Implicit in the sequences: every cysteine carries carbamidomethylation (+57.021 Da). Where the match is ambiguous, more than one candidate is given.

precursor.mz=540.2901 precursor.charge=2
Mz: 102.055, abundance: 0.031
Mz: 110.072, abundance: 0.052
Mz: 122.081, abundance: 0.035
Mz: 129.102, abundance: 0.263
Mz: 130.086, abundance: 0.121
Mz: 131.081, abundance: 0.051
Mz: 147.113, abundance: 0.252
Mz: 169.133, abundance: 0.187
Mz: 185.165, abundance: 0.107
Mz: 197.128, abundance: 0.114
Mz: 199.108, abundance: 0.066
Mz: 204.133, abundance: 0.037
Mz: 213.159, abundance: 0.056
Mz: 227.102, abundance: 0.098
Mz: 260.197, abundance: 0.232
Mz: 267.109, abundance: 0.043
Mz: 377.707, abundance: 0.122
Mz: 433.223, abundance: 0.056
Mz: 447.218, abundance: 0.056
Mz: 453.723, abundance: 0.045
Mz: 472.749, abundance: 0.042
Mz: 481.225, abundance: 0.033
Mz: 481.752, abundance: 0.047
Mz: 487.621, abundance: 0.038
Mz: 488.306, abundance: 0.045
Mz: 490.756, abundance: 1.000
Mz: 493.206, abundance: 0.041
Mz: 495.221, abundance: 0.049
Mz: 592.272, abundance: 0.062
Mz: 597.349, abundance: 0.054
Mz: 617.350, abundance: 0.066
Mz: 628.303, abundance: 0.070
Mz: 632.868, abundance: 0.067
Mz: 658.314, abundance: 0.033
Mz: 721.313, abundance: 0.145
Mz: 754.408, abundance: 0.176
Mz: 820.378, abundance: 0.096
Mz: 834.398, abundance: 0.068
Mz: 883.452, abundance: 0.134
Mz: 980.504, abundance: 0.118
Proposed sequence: VPEHEVELK
Conf.: 0.99
Theoretical neutral mass: 1078.5659 Da; Precursor error: -0.2 ppm; Bonds covered: 7 of 8; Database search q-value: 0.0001; Precursor neutral mass: 1078.566 Da; Order taken from the database: V6-E7
Peak identities:
- imm E, 102.055
- imm H, 110.072
- y1-H2O+, 129.102
- y1-NH3+, 130.086
- y1+, 147.113
- a2+, 169.133
- b2+, 197.128
- internal PE-CO, 199.108
- internal PE, 227.102
- y2+, 260.197
- internal EH, 267.109
- y6++, 377.707
- y7-H2O++, 433.223
- y8-H2O++, 481.752
- y4+, 488.306
- y8++, 490.756
- internal PEHE, 493.206
- internal EHEV, 495.221
- b5+, 592.272
- y5+, 617.350
- internal PEHEVE, 721.313
- y6+, 754.408
- b7+, 820.378
- y7+, 883.452
- y8+, 980.504

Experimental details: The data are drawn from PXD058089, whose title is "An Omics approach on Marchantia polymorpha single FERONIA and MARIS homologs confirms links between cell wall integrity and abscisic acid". The sample is from Marchantia polymorpha. Sample details: run type: fraction series; material: thallus with rhizoids; pooled conditions: Tak-1, Tak-2, Mpfer-1, Mpmri-1; extract: strong cation exchange fractionation; fraction: SCX fraction 7. The proteins were cleaved with trypsin. These are HCD spectra acquired on Q Exactive Plus.